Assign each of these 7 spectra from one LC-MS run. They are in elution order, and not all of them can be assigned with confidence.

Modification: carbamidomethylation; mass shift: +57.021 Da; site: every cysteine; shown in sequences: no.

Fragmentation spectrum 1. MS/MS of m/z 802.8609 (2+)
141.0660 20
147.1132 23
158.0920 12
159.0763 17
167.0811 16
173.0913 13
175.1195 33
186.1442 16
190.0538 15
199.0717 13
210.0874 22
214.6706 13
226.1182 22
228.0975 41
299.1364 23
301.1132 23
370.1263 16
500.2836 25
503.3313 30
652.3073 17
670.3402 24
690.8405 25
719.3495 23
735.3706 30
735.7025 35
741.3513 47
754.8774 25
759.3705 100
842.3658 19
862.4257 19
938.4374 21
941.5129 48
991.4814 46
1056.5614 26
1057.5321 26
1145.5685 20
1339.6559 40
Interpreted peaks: none made
Best candidate: not identified
Measured neutral mass: 1603.707 Da

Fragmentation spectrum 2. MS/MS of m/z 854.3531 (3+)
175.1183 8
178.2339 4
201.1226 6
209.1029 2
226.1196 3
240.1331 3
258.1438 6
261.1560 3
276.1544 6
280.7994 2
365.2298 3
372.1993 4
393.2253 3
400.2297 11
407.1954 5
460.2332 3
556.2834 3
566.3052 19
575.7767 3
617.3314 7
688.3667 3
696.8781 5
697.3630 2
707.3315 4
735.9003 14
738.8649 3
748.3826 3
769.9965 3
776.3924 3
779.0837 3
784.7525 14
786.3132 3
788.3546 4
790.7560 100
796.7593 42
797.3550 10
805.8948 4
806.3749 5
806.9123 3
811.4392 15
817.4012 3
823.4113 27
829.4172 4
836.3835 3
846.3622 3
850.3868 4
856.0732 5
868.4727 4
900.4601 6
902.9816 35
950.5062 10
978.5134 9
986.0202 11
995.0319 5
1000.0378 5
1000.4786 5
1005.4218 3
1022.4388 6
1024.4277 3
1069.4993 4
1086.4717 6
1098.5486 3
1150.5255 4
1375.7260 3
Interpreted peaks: none made
Best candidate: none found
Measured neutral mass: 2560.037 Da

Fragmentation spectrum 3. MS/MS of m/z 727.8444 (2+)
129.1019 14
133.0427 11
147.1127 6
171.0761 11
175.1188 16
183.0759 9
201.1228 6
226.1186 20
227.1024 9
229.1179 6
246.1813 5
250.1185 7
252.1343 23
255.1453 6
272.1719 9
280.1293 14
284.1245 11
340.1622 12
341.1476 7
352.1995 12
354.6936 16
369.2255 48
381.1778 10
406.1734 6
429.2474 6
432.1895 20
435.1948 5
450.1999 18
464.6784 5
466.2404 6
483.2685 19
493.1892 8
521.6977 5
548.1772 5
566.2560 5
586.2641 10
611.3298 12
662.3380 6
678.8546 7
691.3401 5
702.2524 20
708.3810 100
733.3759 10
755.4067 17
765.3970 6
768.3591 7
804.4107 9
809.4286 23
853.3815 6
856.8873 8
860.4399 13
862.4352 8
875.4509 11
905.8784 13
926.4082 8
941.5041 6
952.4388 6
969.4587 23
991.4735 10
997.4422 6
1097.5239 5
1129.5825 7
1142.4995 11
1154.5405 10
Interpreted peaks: none made
Best candidate: no confident match
Measured neutral mass: 1453.674 Da

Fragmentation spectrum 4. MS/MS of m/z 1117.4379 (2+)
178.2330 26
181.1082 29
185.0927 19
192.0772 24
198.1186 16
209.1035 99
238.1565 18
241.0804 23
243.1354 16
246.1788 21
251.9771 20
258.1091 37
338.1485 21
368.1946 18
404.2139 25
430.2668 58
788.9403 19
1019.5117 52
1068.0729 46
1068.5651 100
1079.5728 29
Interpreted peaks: none made
Best candidate: no reliable match
Measured neutral mass: 2232.861 Da

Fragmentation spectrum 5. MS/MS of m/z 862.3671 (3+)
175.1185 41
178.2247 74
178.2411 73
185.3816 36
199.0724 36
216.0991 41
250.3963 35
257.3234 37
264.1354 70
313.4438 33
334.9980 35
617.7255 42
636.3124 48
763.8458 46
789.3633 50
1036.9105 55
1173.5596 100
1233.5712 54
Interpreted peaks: none made
Best candidate: no reliable match
Measured neutral mass: 2584.079 Da

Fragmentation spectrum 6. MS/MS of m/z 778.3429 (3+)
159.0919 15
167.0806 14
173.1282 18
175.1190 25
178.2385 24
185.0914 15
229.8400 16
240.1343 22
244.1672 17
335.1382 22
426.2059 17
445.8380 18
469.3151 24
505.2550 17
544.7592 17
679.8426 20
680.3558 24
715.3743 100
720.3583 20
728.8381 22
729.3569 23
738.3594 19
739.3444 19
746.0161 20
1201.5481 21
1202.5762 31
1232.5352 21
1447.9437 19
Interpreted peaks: none made
Best candidate: unidentified
Measured neutral mass: 2332.007 Da

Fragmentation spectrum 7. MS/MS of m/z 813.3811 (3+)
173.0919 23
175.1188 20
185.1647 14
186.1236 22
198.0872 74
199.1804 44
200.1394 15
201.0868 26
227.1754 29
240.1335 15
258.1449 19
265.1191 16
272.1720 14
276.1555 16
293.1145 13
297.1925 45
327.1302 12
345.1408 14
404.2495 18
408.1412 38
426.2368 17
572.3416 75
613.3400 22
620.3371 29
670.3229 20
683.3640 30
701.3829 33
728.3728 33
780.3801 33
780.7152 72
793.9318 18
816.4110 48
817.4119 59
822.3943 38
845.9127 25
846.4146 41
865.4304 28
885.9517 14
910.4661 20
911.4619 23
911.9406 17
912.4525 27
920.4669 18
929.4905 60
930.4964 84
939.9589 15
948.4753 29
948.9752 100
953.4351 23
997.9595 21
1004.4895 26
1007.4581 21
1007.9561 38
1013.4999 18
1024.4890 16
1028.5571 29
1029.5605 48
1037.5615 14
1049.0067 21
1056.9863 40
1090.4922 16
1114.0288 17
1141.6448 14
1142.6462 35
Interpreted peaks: none made
Best candidate: no peptide assigned
Measured neutral mass: 2437.121 Da

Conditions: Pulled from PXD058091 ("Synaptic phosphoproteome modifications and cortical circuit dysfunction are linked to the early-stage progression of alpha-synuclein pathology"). Derived from Mus musculus. Sample details: strain: C57; material: sensorimotor cortex homogenate; treatment: monomeric alpha-synuclein (control); time: 3 months post-injection; extract: phosphopeptide enrichment (PolyMAC). Enzymatic digestion was performed using trypsin. Fragmentation was carried out by HCD, with Orbitrap Fusion Lumos as the instrument.